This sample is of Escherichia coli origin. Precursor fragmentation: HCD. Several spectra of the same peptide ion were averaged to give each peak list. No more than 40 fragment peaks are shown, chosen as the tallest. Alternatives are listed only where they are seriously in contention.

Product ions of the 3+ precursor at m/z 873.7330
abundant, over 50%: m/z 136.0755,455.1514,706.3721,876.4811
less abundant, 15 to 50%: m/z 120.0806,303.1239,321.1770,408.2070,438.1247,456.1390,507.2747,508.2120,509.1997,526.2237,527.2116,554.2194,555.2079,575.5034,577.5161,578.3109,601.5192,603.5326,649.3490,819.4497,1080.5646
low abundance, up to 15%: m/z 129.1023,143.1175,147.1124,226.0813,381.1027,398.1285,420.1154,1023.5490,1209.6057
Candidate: Q(-17.03)NGDGVGGSITYDYEGFGIGAAVSSSK - 99%
Calculated monoisotopic mass: 2618.1773 Da | Explained intensity: 74% | Bond coverage: 16 of 26
What each peak is: 147.1124 = y1; 321.1770 = y3; 408.2070 = y4; 507.2747 = y5; 578.3109 = y6; 649.3490 = y7; 706.3721 = y8; 819.4497 = y9; 876.4811 = y10; 1023.5490 = y11; 1080.5646 = y12; 1209.6057 = y13; 226.0813 = b2; 398.1285 = b4; 455.1514 = b5; 554.2194 = b6; 129.1023 = y1-H2O; 381.1027 = b4-NH3; 438.1247 = b5-NH3; 526.2237 = a6; 120.0806 = imm(F); 136.0755 = imm(Y)